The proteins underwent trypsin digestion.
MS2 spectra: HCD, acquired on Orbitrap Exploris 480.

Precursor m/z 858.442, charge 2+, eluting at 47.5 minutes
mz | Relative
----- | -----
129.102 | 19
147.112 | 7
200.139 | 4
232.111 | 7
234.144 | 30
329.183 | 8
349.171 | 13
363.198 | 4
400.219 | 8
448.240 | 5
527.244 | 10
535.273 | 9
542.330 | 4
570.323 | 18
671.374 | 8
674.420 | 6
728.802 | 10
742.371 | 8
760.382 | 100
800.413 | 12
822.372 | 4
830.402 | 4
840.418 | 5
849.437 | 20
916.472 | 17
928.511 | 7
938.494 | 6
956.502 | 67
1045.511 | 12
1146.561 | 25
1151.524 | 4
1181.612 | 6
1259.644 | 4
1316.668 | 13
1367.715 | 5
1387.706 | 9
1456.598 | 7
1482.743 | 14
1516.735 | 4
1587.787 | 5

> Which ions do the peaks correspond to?
ion	m/z
y1-H2O	129.102
y1	147.112
b2	200.139
y2	234.144
b3	329.183
y3	349.171
b4	400.219
y4	448.240
int(PGASVD)	527.244
y5	535.273
a6	542.330
b6	570.323
b7	671.374
y8-H2O	742.371
y8	760.382
b8	800.413
prec-H2O++	849.437
y10	916.472
a10	928.511
b10-H2O	938.494
b10	956.502
y11	1045.511
y12	1146.561
b13	1181.612
y13	1259.644
y14	1316.668
b15	1367.715
y15	1387.706
b16	1482.743
y16	1516.735
y17	1587.787

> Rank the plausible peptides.
KAEAGLTEGVPGASVDSK
Posterior probability: 0.99
Competing matches: -

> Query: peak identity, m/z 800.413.
m/z 800.413, ion b8, the first 8 residues (KAEAGLTE), charge 1+.

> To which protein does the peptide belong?
Tetratricopeptide repeat protein (DW712_01200, A0A414LL25, Bacteroides intestinalis), residues 553 to 570; it is shared, with other genes numbering 1.

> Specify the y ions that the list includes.
y1, y2, y3, y4, y5, y8, y10, y11, y12, y13, y14, y15, y16 and y17.